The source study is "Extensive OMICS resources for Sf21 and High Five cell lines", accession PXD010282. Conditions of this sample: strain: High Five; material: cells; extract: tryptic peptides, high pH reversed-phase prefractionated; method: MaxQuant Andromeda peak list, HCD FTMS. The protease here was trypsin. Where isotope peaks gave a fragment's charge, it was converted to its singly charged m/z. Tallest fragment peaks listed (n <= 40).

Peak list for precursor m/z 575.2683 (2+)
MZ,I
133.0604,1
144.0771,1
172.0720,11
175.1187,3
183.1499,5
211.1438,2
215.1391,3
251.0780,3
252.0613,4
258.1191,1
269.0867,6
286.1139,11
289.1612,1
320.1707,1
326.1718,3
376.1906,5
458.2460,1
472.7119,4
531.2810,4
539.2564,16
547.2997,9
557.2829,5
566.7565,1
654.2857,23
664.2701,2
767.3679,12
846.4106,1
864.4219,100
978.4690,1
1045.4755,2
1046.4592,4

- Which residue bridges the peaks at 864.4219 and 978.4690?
  Gap of 114.0471 observed, consistent with residue mass 114.0429 for asparagine (N).

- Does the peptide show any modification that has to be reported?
  None.

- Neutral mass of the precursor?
  Mass (neutral) 1148.522 Da, computed as (m/z − 1.00728) × 2.

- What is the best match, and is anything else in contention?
  NGNPIDYSGGR
Est. probability: 99%

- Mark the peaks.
  175.12 is y1+, 289.16 is y3+, 376.19 is y4+, 539.26 is y5+, 654.29 is y6+, 767.37 is y7+, 864.42 is y8+, 978.47 is y9+, 172.07 is b2+, 286.11 is b3+, 846.41 is y8-H2O+, 269.09 is b3-NH3+, 144.08 is a2+, 258.12 is a3+, 566.76 is p-NH3++, 183.15 is internal-PI-CO, 211.14 is internal-PI, 326.17 is internal-PID